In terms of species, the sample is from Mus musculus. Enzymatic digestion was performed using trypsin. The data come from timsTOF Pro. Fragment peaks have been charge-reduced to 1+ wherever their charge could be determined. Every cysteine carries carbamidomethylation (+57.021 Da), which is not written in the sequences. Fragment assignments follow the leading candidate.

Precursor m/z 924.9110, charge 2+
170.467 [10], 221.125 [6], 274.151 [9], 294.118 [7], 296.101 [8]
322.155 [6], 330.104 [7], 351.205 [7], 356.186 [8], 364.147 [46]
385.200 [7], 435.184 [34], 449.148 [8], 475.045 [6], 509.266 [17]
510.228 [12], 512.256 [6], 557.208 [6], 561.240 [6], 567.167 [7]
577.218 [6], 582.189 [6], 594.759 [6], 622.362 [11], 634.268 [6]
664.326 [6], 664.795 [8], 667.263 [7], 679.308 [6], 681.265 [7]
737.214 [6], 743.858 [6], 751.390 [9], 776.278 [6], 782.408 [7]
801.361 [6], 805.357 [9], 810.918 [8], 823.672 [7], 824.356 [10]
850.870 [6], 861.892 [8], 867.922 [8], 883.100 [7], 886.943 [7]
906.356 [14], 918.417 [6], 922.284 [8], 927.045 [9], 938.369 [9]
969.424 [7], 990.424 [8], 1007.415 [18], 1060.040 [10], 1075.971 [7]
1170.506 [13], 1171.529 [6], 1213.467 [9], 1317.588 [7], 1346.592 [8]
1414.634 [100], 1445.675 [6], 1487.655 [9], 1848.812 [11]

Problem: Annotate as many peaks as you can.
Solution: 351.21 [y3+ +FGK], 509.27 [y5+ +TG], 622.36 [y6+ +I], 751.39 [y7+ +E], 1170.51 [y11+], 1317.59 [y12+ +F], 1414.63 [y13+ +P], 364.15 [b3+ +FTD], 435.18 [b4+ +A], 679.31 [b6+ +PF], 805.36 [b8-H2O+], 221.13 [a2+], 1848.81 [prec+]

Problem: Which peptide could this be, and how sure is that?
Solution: FTDAPFGSDCEITGFGK, confident, 99%

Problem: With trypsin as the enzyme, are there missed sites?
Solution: No missed sites.

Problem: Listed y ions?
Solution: y3, y5, y6, y7, y11, y12 and y13.

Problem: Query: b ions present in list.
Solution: b3, b4 and b6.

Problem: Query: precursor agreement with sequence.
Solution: That is an error of +2.1 ppm, since the calculated m/z is 924.9091.